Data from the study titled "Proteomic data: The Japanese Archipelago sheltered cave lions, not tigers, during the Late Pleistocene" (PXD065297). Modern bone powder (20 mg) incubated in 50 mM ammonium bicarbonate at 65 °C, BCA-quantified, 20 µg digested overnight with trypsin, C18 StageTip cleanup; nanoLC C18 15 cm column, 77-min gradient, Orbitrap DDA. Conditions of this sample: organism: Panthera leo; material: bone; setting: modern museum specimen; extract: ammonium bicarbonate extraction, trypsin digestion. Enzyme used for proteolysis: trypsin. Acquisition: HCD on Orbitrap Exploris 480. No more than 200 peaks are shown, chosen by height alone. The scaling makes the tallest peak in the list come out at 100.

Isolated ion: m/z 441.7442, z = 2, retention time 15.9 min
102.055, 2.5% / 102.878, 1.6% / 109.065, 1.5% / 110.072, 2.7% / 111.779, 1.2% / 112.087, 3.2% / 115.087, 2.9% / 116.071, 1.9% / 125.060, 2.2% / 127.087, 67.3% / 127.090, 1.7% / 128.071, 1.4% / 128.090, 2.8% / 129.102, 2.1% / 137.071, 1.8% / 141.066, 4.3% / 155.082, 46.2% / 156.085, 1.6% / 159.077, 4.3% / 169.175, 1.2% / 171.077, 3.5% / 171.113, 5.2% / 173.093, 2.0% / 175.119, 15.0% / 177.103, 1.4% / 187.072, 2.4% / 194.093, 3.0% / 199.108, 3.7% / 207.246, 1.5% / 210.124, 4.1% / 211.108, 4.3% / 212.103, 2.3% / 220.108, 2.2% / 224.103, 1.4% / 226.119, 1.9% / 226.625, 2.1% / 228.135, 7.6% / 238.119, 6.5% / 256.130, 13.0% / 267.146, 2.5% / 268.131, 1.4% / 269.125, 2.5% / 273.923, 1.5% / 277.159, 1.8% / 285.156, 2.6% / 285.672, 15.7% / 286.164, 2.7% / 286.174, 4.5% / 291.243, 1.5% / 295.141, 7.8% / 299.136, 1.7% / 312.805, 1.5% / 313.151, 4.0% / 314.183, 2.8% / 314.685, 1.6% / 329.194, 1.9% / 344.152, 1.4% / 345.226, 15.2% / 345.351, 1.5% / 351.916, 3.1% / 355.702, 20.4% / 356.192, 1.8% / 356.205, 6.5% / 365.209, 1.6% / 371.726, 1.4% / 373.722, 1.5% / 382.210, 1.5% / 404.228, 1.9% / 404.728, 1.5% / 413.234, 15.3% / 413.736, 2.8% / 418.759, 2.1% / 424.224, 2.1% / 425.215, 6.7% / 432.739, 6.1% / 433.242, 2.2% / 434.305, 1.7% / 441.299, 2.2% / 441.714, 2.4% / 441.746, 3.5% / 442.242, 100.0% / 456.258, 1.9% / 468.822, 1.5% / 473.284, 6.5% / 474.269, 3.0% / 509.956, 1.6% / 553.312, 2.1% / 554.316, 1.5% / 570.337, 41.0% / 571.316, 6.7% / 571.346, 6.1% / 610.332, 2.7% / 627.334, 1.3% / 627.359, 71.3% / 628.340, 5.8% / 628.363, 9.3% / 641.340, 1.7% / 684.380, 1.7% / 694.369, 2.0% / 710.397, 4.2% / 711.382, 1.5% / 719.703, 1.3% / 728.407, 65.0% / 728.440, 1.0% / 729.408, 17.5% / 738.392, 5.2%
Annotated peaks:
  175.119 y1
  345.226 y3
  473.284 y4
  570.337 y5
  285.672 y5^2
  627.359 y6
  314.183 y6^2
  728.407 y7
  413.234 y8^2
  155.082 b2
  256.130 b3
  313.151 b4
  456.258 y4-17
  553.312 y5-17
  277.159 y5-17^2
  610.332 y6-17
  710.397 y7-18
  711.382 y7-17
  355.702 y7-18^2
  356.192 y7-17^2
  404.228 y8-18^2
  137.071 b2-18
  238.119 b3-18
  295.141 b4-18
  127.087 a2
  228.135 a3
  285.156 a4
  432.739 precursor-18^2
  441.746 precursor^2
  141.066 int. TG-18
  159.077 int. TG
  171.113 int. GI
  199.108 int. PT
  226.119 int. PQ
  112.087 immonium R-17
  128.090 a2 iso1
  156.085 b2 iso1
  286.174 y5^2 iso1
  314.685 y6^2 iso1
  356.205 y7-18^2 iso1
  404.728 y8-18^2 iso1
  413.736 y8^2 iso1
  433.242 precursor-18^2 iso1
  554.316 y5-17 iso1
  571.346 y5 iso1
  628.363 y6 iso1
  729.408 y7 iso1
Best hit: GPTGPQGIR [firm, 99%]
Share of listed intensity explained: 70%
Stretches of unproven order: G7-I8